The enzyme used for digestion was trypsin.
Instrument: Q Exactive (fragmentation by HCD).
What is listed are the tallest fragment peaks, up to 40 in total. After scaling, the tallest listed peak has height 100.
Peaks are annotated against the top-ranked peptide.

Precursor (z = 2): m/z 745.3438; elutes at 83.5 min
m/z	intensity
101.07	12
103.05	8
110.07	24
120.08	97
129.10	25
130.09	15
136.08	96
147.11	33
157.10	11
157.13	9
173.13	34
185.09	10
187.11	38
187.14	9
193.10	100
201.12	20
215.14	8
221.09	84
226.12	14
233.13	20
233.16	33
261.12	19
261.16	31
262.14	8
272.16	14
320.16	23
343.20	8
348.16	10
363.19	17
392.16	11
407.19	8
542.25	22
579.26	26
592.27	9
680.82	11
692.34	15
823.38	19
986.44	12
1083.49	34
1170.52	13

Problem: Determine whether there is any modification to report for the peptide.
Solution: Nope.

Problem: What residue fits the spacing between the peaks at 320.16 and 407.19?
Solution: Taking the difference yields 87.03, in agreement with serine (S), residue mass 87.03.

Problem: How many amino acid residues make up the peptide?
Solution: 13 amino acid residues.

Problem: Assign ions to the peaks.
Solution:
147.11 y1
262.14 y2
363.19 y3
579.26 y5
692.34 y6
823.38 y7
986.44 y8
1083.49 y9
542.25 y9++
1170.52 y10
221.09 b2
320.16 b3
407.19 b4
129.10 y1-H2O
130.09 y1-NH3
193.10 a2
157.10 internal SP-CO
185.09 internal SP
187.11 internal VS
187.14 internal IT-CO
215.14 internal IT
233.13 internal PY-CO
261.12 internal PY
348.16 internal SPY
392.16 internal PYM
136.08 imm. Y

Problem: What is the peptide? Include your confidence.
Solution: {"GYVSPYMITDTDK": 0.99}